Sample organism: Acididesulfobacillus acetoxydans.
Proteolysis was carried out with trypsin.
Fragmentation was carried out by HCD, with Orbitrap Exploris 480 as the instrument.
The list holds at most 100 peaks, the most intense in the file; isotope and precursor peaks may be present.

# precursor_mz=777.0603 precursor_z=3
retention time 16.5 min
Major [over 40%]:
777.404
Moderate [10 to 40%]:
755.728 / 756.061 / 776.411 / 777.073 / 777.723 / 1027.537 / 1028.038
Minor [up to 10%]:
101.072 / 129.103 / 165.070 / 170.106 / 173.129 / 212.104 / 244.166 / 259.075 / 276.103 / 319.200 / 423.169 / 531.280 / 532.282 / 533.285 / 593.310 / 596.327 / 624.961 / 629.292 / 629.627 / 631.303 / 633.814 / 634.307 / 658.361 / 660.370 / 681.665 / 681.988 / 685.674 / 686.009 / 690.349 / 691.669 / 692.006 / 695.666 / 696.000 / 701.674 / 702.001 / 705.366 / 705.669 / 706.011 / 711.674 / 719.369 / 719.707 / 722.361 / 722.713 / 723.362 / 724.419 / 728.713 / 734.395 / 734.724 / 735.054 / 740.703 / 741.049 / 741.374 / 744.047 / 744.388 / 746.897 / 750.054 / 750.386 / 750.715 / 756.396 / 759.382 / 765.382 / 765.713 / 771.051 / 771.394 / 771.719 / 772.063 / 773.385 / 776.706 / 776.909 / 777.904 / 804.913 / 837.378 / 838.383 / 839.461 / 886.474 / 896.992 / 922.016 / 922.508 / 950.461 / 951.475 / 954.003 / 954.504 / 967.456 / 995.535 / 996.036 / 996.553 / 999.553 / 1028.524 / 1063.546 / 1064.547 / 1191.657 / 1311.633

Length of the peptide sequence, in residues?
Residue count: 19.

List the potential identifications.
M[Oxidation]QFNDTEKKKLLDEGM[Oxidation]LTR (almost certain)

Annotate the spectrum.
mz,ion
593.310,y5
722.361,y6
837.378,y7
950.461,y8
1063.546,y9
532.282,y9^2
1191.657,y10
596.327,y10^2
660.370,y11^2
724.419,y12^2
839.461,y14^2
896.992,y15^2
954.003,y16^2
1027.537,y17^2
276.103,b2
423.169,b3
633.814,b10^2
690.349,b11^2
746.897,b12^2
773.385,y7-CH4SO
999.553,y9-CH4SO
995.535,y17-CH4SO^2
212.104,b2-CH4SO
259.075,b2-NH3
755.728,p-CH4SO^3
771.051,p-H2O^3
771.394,p-NH3^3
101.072,imm(Q)
723.362,y6 isotope
756.061,p-CH4SO^3 isotope
756.396,p-CH4SO^3 2nd isotope
838.383,y7 isotope
954.504,y16^2 isotope
996.036,y17-CH4SO^2 isotope
1028.038,y17^2 isotope
1064.547,y9 isotope

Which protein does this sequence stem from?
Uncharacterized protein (DEACI_2496, A0A8S0XXK7), residues 1 to 19.

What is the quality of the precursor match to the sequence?
The calculated m/z equals 777.0557; accordingly, the error equals +5.9 ppm.